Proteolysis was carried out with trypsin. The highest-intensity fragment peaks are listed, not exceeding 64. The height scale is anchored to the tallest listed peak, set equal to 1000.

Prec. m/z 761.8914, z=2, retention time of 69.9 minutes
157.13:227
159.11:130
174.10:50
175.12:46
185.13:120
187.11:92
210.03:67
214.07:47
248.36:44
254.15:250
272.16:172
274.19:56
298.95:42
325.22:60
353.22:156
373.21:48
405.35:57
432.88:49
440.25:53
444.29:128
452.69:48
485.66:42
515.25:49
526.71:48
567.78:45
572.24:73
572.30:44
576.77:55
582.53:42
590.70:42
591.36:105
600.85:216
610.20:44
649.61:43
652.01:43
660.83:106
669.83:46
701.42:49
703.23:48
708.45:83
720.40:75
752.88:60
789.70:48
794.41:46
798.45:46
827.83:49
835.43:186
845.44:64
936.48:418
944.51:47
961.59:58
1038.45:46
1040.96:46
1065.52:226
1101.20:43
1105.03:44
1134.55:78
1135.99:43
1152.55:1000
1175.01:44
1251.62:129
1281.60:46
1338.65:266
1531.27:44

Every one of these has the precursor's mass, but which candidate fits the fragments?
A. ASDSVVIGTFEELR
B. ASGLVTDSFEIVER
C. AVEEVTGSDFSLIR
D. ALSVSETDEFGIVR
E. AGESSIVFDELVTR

Option D. The b and y ions that match come to 2 for A, 1 for B, 1 for C, 14 for D and 1 for E.

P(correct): 0.99
Fragment annotation: y1 +R at 175.12 | y2 +V at 274.19 | y4 +GI at 444.29 | y5 +F at 591.36 | y6 +E at 720.40 | y7 +D at 835.43 | y8 +T at 936.48 | y9 +E at 1065.52 | y10 +S at 1152.55 | y11 +V at 1251.62 | y12 +S at 1338.65 | y12(2+) at 669.83 | b2 +AL at 185.13 | b3 +S at 272.16 | y10-H2O at 1134.55 | y10-H2O(2+) at 567.78 | y12-H2O(2+) at 660.83 | b3-H2O at 254.15 | b4-H2O at 353.22 | b5-H2O at 440.25 | a2 at 157.13 | precursor-H2O(2+) at 752.88 | internal SV-CO at 159.11 | internal SV at 187.11